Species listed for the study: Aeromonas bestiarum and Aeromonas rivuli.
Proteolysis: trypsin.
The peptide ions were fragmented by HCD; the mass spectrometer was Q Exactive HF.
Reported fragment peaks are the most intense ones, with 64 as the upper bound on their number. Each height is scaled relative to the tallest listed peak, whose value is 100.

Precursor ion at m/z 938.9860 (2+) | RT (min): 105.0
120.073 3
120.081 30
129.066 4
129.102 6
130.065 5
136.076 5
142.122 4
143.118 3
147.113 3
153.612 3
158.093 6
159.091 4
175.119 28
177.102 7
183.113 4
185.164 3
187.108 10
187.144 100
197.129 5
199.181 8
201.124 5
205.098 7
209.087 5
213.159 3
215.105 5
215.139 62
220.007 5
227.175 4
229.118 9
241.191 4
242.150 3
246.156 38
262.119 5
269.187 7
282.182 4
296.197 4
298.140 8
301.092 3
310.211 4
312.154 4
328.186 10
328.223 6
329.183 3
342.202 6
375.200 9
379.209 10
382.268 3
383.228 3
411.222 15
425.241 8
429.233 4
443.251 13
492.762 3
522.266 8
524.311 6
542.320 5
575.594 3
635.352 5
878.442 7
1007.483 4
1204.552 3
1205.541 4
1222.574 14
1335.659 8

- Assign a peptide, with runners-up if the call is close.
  {"TLLDVLNTENELFEAR": "confident, 99%"}

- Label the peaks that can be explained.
  175.119 y1; 246.156 y2; 375.200 y3; 522.266 y4; 635.352 y5; 878.442 y7; 1007.483 y8; 1222.574 y10; 1335.659 y11; 215.139 b2; 328.223 b3; 443.251 b4; 542.320 b5; 158.093 y1-17; 1204.552 y10-18; 1205.541 y10-17; 197.129 b2-18; 310.211 b3-18; 425.241 b4-18; 524.311 b5-18; 187.144 a2; 185.164 int(VL-28); 187.108 int(DV-28); 199.181 int(LL-28); 201.124 int(LD-28); 213.159 int(VL); 215.105 int(DV); 227.175 int(LL); 229.118 int(LD); 328.186 int(LDV); 329.183 int(LNT); 342.202 int(LLD); 120.081 Imm-F

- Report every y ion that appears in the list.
  y1, y2, y3, y4, y5, y7, y8, y10 and y11.

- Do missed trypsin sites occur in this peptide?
  No.

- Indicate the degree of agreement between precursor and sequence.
  Theoretical m/z 938.9862; mass error -0.2 ppm.